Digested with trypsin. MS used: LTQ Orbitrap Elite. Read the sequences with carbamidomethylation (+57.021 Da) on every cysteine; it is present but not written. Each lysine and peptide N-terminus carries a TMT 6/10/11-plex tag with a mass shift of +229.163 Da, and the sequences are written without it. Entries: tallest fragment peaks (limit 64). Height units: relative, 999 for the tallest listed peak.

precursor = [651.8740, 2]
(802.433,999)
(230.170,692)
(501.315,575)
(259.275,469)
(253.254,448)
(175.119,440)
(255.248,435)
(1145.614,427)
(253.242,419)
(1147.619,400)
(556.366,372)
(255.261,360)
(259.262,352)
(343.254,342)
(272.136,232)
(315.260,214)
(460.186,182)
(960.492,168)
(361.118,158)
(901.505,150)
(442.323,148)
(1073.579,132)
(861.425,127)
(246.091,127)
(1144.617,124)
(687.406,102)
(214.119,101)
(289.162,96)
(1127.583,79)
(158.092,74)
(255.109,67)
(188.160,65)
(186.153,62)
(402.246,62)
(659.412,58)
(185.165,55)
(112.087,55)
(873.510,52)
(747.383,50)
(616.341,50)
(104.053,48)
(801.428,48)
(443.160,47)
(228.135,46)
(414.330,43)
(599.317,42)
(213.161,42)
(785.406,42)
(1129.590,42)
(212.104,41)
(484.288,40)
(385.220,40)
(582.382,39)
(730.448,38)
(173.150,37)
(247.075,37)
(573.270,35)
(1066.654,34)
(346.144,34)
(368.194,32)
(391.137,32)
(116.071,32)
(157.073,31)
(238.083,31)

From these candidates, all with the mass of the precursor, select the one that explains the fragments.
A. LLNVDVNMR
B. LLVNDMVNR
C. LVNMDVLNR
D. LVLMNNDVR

Answer: C
Count the b and y ions that match: 3 for A, 4 for B, 14 for C and 5 for D.

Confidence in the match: 99%
Interpreted peaks: immonium M (104.053); immonium R-NH3 (112.087); y1-NH3 (158.092); y1 (175.119); internal-VL-CO (185.165); internal-VL (213.161); internal-VN (214.119); internal-LN (228.135); tag ion (230.170); internal-NM (246.091); internal-MD (247.075); y2-NH3 (272.136); y2 (289.162); a1 (315.260); b1 (343.254); internal-MDV (346.144); internal-NMD (361.118); y3-NH3 (385.220); y3 (402.246); a2 (414.330); b2 (442.323); internal-VNMD (460.186); y4-NH3 (484.288); y4 (501.315); b3 (556.366); y5-NH3 (599.317); y5 (616.341); a4 (659.412); b4 (687.406); y6 (747.383); b5-NH3 (785.406); b5 (802.433); y7 (861.425); a6 (873.510); b6 (901.505); y8 (960.492)